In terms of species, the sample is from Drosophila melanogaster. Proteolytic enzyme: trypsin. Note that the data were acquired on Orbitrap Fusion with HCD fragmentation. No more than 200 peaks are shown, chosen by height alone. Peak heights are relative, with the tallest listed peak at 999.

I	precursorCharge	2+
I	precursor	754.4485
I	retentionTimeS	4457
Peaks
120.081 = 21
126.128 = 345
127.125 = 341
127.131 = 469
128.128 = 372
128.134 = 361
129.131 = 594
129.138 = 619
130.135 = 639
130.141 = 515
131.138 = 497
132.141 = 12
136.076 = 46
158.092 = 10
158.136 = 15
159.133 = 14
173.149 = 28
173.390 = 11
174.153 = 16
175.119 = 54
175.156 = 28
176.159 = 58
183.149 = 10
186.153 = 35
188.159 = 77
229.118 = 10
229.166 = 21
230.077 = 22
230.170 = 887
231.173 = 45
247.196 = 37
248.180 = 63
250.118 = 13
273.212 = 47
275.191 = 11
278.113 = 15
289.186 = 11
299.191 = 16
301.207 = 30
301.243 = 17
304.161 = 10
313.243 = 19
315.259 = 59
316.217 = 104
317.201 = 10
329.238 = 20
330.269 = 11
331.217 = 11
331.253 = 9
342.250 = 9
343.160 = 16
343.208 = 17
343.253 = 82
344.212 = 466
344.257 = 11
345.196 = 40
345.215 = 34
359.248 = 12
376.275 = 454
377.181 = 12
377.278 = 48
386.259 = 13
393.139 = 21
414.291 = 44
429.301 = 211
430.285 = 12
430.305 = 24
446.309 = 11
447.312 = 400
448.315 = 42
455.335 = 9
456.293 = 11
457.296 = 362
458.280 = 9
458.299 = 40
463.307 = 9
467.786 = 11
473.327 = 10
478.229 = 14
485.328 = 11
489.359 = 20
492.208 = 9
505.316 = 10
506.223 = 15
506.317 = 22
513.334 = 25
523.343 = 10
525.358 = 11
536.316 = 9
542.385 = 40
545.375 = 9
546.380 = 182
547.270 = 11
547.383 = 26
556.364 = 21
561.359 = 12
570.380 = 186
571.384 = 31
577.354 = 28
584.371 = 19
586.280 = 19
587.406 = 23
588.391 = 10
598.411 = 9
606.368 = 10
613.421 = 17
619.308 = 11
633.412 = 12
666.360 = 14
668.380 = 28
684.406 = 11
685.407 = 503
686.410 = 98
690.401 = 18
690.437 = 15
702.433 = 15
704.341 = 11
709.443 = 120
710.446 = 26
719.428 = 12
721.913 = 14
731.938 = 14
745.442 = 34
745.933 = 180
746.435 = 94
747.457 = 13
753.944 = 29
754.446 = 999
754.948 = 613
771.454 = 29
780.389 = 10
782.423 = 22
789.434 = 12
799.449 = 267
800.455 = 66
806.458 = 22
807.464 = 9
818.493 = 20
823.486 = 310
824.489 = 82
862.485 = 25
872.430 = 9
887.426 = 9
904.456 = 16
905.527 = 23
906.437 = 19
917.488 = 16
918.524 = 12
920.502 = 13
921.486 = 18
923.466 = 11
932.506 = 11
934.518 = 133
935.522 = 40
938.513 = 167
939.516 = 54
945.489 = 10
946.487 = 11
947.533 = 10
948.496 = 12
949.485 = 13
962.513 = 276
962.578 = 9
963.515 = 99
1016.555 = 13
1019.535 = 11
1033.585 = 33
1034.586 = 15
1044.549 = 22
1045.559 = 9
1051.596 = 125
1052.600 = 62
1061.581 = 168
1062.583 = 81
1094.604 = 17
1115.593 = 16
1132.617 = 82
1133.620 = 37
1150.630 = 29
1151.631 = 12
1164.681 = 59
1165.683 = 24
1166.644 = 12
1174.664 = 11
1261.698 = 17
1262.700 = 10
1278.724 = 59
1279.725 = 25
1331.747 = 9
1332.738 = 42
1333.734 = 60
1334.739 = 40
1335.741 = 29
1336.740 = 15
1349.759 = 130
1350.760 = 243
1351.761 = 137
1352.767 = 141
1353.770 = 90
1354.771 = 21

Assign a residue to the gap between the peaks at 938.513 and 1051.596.
The gap equals 113.083 and corresponds to leucine or isoleucine (L/I), which has a residue mass of 113.084.

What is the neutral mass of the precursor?
That works out to 1506.882 Da: (m/z − 1.00728) × 2.

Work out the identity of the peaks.
precursor++ 754.446, cleaved tag 230.170, tag reporter 130.135, tag reporter 129.138, precursor++ 13C 754.948, tag reporter 129.131, tag reporter 130.141, b4+ 685.407, tag reporter 131.138, tag reporter 127.131, b1+ 344.212, y1+ 376.275, y2+ 447.312, tag reporter 128.128, b2+ 457.296, tag reporter 128.134, tag reporter 126.128, tag reporter 127.125, y5+ 823.486, b6+ 962.513, b5+ 799.449, a2+ 429.301, b3+ 570.380, y3+ 546.380, precursor-NH3++ 745.933, b7+ 1061.581, y6+ 938.513, a6+ 934.518, y7+ 1051.596, y4+ 709.443, a1+ 316.217, b6+ 13C 963.515, b4+ 13C 686.410, precursor-NH3++ 13C 746.435, b8+ 1132.617, y5+ 13C 824.489, b7+ 13C 1062.583, b5+ 13C 800.455, y7+ 13C 1052.600, y8+ 1164.681, y6+ 13C 939.516, y1+ 13C 377.278, immonium Y 136.076, cleaved tag 13C 231.173, y2+ 13C 448.315, a6+ 13C 935.522, a3+ 542.385, b2+ 13C 458.299, b8+ 13C 1133.620, b1+ 13C 345.215, precursor-H2O++ 745.442, y7-H2O+ 1033.585, b3+ 13C 571.384, a5+ 771.454, b4-NH3+ 668.380, y4+ 13C 710.446, y3+ 13C 547.383, a2+ 13C 430.305, y8+ 13C 1165.683, y5-NH3+ 806.458, b5-NH3+ 782.423, int. DN 230.077, b7-NH3+ 1044.549, int. DNY 393.139, y6-NH3+ 921.486, int. LDN 343.160, b8-NH3+ 1115.593, y7-H2O+ 13C 1034.586, int. NY 278.113, int. LDNY 506.223, int. NY-CO 250.118, y6-H2O+ 920.502, y1-NH3+ 359.248, tag reporter 13C 132.141, int. NYV 377.181, y2-NH3+ 430.285, b6-NH3+ 13C 946.487, b6-NH3+ 945.489, int. LD 229.118, b7-NH3+ 13C 1045.559, y5-NH3+ 13C 807.464, int. DNYV 492.208

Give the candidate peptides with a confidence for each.
[TMT6plex]-NLLDNYVAK[TMT6plex]
Estimated probability: 99%